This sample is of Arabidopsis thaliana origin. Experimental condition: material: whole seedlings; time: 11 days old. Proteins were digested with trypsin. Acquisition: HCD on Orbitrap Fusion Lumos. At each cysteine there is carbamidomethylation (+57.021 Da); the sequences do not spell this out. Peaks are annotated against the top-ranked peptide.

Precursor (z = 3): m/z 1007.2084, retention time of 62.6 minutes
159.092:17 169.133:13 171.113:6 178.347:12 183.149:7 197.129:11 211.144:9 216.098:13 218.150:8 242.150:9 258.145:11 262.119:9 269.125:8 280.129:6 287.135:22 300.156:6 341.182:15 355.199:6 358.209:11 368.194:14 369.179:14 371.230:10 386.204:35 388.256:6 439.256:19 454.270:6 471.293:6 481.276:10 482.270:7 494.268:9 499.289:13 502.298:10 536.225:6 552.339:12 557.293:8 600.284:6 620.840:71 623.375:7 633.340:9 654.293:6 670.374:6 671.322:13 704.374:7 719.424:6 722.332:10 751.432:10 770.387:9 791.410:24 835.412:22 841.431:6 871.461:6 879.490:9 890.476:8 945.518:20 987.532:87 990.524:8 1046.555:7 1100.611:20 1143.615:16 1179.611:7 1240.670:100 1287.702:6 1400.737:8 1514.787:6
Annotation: immonium W = 159.092, PV-CO internal = 169.133, AV internal = 171.113, IP-CO internal = 183.149, PV internal = 197.129, IP internal = 211.144, b2 = 216.098, y2 = 218.150, AVA internal = 242.150, SAV internal = 258.145, b3-H2O = 269.125, b3 = 287.135, DLA internal = 300.156, PVSA internal = 355.199, a4 = 358.209, b4-H2O = 368.194, b4-NH3 = 369.179, y4-NH3 = 371.230, b4 = 386.204, y4 = 388.256, PLLD internal = 439.256, a5 = 471.293, b5-H2O = 481.276, y10++ = 494.268, b5 = 499.289, y5 = 502.298, PLLDL internal = 552.339, PVSAMN internal = 600.284, PLLDLA internal = 623.375, y6 = 633.340, y7 = 704.374, y8 = 791.410, y9 = 890.476, y10 = 987.532, y11 = 1100.611, y14 = 1400.737, y15 = 1514.787
Proposed peptide: QSAVIPLLDLAQQQNGGWLPVSAMNAVAK (0.99)
Molecular formula: C134H219N37O40S
Calculated mass: 3018.5961 Da
Intensity explained: 55%
Cleavages seen: 15 of 28
Source protein: NADH dehydrogenase [ubiquinone] flavoprotein 2, mitochondrial (At4g02580, O22769)
Location: 70-98
Stretches of unproven order: Q1-S2, P6-Q14, G16-W18, A26-V27, A28-K29